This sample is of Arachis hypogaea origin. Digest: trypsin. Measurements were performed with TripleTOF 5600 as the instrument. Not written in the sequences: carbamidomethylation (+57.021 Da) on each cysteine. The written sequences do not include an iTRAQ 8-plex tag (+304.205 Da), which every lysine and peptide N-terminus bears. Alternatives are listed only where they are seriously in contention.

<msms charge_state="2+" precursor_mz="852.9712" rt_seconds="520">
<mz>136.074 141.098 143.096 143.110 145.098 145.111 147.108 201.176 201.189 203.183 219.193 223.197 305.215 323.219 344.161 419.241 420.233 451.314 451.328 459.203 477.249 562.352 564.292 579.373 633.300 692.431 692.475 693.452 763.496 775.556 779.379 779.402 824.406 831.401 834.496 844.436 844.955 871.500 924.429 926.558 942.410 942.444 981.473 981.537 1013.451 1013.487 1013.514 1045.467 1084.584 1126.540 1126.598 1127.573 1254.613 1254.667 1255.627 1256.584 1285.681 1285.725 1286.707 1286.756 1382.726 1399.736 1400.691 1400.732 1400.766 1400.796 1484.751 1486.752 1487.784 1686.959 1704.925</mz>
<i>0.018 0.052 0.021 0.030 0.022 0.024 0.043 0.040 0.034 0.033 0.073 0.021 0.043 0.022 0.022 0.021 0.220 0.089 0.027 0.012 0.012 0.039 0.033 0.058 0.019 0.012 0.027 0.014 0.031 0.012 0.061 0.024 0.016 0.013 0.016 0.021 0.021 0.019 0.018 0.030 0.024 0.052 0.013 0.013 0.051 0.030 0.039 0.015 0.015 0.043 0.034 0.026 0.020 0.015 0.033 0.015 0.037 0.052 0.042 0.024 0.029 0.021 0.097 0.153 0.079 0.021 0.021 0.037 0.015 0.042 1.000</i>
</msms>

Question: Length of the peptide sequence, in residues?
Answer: 10 residues long.

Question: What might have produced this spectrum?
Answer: N[Deamidated]GSSQYAIQK [almost certain]

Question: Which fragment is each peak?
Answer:
y1	451.314
y2	579.373
y3	692.475
y4	763.496
y5	926.558
y9	1285.725
b1	420.233
b3	564.292
b5	779.379
b6	942.444
b7	1013.487
b9	1254.613
y2-NH3	562.352
b6-H2O	924.429
parent	1704.925
imm(Y)	136.074

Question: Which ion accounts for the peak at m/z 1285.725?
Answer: m/z 1285.725, ion y9, the last 9 residues (GSSQYAIQK), charge 1+.